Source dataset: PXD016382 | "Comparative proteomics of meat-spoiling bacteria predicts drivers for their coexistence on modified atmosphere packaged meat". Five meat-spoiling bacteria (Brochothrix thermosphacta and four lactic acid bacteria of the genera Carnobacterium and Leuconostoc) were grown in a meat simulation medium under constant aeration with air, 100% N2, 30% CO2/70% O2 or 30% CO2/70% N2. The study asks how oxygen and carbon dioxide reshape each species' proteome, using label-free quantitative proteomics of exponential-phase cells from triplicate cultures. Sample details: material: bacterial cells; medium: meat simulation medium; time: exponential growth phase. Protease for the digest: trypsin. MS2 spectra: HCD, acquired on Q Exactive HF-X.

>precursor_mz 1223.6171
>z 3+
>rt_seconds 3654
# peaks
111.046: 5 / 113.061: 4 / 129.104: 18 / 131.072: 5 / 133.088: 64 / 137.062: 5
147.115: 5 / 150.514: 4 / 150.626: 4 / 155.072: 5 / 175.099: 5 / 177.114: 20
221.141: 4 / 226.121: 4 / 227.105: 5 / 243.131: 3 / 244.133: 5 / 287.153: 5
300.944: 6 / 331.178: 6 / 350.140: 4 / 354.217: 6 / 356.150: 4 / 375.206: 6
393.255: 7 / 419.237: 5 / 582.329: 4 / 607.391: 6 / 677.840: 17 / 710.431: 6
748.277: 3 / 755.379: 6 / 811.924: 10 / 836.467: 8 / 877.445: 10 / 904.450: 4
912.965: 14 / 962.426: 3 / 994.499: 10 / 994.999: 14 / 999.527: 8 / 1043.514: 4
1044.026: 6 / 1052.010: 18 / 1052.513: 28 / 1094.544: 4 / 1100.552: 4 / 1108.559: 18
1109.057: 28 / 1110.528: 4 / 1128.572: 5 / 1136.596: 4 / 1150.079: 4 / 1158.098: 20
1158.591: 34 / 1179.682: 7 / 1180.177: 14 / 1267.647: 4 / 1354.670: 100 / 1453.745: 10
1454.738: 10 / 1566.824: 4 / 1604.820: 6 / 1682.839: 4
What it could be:
  IDKPGAKPDDVMNQLMAYDLVPEEYGGDTIFVK [near certain, 99%]
Mods: none; Elemental formula: C164H254N38O53S2; Error: +13.8 ppm; Explained intensity: 68%; Neutral mass: 3667.829 Da; Order not fixed by the main ion series: I1-A6, P8-M12, N13-Q14, P22-E23, G26-D28, T29-I30, F31-V32
Identified fragments: y1-18 at 129.104, y1 at 147.115, internal PGA at 226.121, internal PE at 227.105, internal DK at 244.133, internal AYD at 350.140, internal KPGA at 354.217, internal PEE at 356.150, y3 at 393.255, b6 at 582.329, y5 at 607.391, y12^2 at 677.840, b7 at 710.431, b14^2 at 755.379, b15^2 at 811.924, y8 at 836.467, b16^2 at 877.445, b17-17^2 at 904.450, b17^2 at 912.965, b18^2 at 994.499, b18^2 13C at 994.999, y9 at 999.527, b19^2 at 1052.010, b19^2 13C at 1052.513, b20^2 at 1108.559, b20^2 13C at 1109.057, y10 at 1128.572, b21^2 at 1158.098, b21^2 13C at 1158.591, b12 at 1267.647, y12 at 1354.670, y13 at 1453.745, y13 13C at 1454.738, y14 at 1566.824, b15-18 at 1604.820